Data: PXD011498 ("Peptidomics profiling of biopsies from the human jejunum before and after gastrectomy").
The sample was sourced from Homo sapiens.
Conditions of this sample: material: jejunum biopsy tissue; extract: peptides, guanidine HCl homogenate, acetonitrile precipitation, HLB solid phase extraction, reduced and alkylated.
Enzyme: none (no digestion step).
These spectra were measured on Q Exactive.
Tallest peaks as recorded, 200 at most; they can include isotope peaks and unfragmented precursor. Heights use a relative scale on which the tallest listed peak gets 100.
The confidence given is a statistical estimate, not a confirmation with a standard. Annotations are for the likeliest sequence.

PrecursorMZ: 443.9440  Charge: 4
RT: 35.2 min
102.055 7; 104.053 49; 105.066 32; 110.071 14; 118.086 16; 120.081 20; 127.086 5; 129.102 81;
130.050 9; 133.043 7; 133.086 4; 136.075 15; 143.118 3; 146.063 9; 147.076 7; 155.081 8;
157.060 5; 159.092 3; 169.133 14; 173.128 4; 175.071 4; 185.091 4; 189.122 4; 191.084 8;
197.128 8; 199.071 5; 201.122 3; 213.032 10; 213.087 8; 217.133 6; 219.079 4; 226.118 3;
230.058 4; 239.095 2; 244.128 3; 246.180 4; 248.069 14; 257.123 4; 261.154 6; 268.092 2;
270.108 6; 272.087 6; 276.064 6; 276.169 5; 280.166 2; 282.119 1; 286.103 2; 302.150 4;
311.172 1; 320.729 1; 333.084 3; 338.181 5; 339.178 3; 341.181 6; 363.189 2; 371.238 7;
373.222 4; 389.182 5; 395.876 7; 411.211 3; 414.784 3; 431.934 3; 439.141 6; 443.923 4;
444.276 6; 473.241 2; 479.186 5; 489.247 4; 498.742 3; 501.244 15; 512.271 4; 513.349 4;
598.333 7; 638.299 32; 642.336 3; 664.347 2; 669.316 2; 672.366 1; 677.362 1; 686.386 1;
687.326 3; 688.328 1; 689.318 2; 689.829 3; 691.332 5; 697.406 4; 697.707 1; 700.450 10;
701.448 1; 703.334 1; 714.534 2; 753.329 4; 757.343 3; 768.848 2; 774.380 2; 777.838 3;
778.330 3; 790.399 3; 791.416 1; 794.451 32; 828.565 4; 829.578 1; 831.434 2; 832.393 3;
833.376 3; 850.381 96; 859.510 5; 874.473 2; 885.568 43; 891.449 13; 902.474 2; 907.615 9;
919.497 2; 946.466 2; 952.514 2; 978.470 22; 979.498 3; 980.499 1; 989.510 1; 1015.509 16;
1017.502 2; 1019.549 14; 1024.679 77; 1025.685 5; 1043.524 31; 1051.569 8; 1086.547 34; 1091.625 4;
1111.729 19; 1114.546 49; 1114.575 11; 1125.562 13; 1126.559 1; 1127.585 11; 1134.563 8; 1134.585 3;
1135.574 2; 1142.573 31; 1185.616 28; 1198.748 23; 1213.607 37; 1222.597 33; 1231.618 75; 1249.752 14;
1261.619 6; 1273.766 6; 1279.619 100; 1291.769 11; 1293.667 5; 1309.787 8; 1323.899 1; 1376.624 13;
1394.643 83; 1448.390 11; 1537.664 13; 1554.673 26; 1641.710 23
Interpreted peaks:
ion	m/z
y10	1279.619
y6	850.381
y11	1394.643
immonium M	104.053
y9	1222.597
y4	638.299
y12	1554.673
y13	1641.710
y7	978.470
immonium F	120.081
immonium Y	136.075
y3	501.244
immonium H	110.071
y11-H2O	1376.624
a2	191.084
immonium C(cam)	133.043
internal-DGP	270.108
internal-KPD	341.181
y2	338.181
y5	753.329
internal-PFK	373.222
internal-GPF	302.150
b2	219.079
y12++	777.838
internal-C[Carbamidomethyl]DG	333.084
y11-NH3++	689.318
Suggested sequence: MSC[Carbamidomethyl]DGPFKPDHYRY
Assignment confidence: 99%
Modifications: carbamidomethylation on C3 | Formula: C78H109N21O23S2 | Theoretical neutral mass: 1771.7447 Da | Error: +1.3 ppm | Share of listed intensity explained: 34% | Backbone bonds with an ion: 11 of 13 | Source protein: Adenosylhomocysteinase (AHCY, P23526) | Location: 419-432 | Taxon: Homo sapiens | Precursor neutral mass: 1771.747 Da